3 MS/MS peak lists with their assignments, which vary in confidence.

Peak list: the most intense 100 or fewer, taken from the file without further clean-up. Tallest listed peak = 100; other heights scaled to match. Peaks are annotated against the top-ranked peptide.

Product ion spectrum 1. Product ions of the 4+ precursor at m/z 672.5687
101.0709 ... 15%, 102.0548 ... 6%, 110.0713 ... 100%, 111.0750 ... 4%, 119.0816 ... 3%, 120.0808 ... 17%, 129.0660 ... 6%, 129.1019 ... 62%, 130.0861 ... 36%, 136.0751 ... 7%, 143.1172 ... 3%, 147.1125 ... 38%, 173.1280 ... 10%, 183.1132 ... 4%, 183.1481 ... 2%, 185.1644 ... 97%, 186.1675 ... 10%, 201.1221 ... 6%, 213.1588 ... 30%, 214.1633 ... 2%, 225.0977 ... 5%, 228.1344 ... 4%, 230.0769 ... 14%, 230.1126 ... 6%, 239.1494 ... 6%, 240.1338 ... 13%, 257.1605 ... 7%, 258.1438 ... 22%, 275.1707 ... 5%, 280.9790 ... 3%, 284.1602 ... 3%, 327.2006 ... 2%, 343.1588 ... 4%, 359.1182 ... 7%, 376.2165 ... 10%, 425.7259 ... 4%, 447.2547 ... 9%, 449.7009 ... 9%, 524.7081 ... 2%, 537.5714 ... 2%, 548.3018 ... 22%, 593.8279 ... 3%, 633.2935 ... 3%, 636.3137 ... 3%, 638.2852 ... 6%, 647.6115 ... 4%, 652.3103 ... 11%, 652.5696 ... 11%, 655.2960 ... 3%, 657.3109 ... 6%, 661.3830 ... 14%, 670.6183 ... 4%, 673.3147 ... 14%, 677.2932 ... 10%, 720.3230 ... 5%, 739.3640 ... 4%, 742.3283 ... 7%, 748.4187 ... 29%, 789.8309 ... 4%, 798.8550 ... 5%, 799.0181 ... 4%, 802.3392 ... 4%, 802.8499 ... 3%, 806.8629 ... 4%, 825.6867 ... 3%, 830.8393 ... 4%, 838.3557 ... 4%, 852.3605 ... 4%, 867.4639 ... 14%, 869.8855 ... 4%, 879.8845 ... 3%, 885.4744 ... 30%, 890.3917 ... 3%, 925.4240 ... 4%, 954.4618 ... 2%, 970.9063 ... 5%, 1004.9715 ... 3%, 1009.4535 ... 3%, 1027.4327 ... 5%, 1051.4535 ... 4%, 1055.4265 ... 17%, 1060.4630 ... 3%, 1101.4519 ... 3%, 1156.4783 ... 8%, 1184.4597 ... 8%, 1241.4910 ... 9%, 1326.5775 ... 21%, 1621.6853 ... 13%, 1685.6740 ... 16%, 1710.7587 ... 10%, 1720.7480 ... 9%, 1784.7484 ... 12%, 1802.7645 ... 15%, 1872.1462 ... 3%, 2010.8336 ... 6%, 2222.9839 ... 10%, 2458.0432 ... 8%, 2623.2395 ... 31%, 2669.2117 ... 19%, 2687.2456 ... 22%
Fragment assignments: 101.0709 = immonium Q | 102.0548 = immonium E | 110.0713 = immonium H | 111.0750 = immonium H+i | 120.0808 = immonium F | 129.1019 = y1-H2O | 130.0861 = y1-NH3 | 147.1125 = y1 | 173.1280 = TV-CO internal | 183.1132 = TV-H2O internal | 185.1644 = a2 | 186.1675 = a2+i | 201.1221 = TV internal | 213.1588 = b2 | 214.1633 = b2+i | 225.0977 = HS internal | 228.1344 = IN internal | 230.1126 = TQ internal | 257.1605 = y2-H2O | 258.1438 = y2-NH3 | 275.1707 = y2 | 327.2006 = b3 | 376.2165 = y3 | 447.2547 = y4 | 548.3018 = y5 | 593.8279 = y11^2 | 661.3830 = y6 | 748.4187 = y7 | 867.4639 = y8-H2O | 885.4744 = y8 | 1027.4327 = a9 | 1055.4265 = b9 | 1156.4783 = a10 | 1184.4597 = b10 | 1241.4910 = b11 | 1685.6740 = b15-H2O | 1784.7484 = b16-H2O | 1802.7645 = b16 | 2222.9839 = b20-H2O | 2458.0432 = y22-NH3 | 2687.2456 = prec
Possible identities:
- VINDEFGIEEGLM(ox)TTVHSITATQK plus a calcium ion in place of two protons (+37.947 Da), site not determined | 0.90
Measured neutral mass: 2686.246 Da

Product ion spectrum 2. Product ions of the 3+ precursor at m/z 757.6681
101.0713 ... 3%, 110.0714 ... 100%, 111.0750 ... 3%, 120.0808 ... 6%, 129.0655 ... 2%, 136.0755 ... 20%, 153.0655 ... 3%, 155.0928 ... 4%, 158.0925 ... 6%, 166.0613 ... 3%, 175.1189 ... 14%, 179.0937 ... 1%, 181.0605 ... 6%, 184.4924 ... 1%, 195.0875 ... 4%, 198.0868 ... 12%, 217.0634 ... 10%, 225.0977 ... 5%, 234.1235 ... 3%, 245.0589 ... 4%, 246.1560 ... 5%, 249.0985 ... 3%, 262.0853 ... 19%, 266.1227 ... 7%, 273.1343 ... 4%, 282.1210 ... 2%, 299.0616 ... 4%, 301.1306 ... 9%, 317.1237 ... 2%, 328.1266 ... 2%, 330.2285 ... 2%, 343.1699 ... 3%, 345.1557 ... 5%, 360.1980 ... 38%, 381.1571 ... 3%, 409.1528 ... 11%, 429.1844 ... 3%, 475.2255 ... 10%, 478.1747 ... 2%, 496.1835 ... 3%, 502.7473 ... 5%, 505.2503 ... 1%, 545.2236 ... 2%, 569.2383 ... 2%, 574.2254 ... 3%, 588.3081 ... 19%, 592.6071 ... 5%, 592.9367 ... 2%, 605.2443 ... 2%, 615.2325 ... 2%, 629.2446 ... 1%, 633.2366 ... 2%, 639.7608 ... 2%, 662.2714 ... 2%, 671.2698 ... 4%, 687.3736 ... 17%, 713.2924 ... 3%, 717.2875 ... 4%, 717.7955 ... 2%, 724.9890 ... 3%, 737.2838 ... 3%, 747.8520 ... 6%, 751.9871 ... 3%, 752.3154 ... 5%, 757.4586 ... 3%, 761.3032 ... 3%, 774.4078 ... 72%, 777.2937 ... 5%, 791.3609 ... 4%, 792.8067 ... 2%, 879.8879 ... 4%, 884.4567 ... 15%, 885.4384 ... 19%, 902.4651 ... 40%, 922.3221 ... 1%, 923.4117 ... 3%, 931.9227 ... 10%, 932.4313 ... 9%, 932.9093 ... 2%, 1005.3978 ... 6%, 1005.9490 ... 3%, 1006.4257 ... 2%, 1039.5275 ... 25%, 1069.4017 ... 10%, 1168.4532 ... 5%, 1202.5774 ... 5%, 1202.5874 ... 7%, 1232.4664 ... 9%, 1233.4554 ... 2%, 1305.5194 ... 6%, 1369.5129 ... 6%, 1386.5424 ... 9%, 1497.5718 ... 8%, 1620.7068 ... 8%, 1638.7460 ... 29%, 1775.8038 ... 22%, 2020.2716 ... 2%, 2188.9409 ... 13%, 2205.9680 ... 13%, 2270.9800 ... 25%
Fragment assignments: nothing assigned
Possible identities: not identified
Measured neutral mass: 2269.982 Da

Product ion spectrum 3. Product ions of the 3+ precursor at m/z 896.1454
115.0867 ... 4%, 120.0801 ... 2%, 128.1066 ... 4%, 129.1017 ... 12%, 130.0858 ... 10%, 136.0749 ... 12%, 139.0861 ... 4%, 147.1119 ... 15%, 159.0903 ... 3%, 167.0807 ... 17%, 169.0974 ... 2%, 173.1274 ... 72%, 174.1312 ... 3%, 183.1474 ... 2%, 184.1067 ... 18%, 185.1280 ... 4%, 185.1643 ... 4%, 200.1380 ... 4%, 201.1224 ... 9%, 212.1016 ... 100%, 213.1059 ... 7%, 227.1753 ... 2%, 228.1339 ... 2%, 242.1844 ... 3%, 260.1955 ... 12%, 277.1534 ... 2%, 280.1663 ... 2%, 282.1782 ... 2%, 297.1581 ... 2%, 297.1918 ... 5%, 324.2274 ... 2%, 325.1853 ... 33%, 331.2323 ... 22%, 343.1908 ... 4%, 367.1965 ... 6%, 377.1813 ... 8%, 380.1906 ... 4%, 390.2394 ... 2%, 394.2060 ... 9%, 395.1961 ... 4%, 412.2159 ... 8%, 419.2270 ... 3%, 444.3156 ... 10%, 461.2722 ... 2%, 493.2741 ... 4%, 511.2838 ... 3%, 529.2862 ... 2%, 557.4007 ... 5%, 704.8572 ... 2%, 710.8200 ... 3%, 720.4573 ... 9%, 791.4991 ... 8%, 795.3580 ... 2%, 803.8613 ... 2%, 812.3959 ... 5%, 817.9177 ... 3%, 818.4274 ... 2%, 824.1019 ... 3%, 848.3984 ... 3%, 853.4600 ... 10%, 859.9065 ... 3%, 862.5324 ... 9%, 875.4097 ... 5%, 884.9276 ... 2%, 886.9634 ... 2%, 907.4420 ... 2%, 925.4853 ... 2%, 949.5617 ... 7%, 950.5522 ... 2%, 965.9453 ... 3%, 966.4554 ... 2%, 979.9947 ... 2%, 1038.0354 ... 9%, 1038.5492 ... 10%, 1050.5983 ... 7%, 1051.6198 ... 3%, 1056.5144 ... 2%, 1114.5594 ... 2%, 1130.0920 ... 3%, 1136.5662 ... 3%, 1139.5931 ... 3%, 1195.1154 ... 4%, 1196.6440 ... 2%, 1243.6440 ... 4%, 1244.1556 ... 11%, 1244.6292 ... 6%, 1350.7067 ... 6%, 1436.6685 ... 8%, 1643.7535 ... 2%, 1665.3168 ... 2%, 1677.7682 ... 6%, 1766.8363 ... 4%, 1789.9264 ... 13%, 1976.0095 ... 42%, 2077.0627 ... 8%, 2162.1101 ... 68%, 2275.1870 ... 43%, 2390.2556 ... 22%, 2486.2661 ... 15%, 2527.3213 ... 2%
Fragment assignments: nothing assigned
Possible identities: none found
Measured neutral mass: 2685.414 Da

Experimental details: The sample was sourced from Saccharomycopsis capsularis. The study asks whether the tRNA-Leu(CAG) gene retained in Saccharomycopsis yeasts is used in translation, which would give Leu at CUG codons instead of the usual Ser. This dataset holds proteomes of sporulating Saccharomycopsis capsularis strain CBS7262 cells, analysed as fractionated peptides or whole cell lysate, to check the amino acid decoded at CUG sites. Sample conditions: strain: CBS7262; material: cells; treatment: sporulation conditions; medium: YM agar; time: 24 days at 25°C. The proteins were cleaved with trypsin. Source instrument: Q Exactive. Note that fragments of known charge are reported as if singly charged.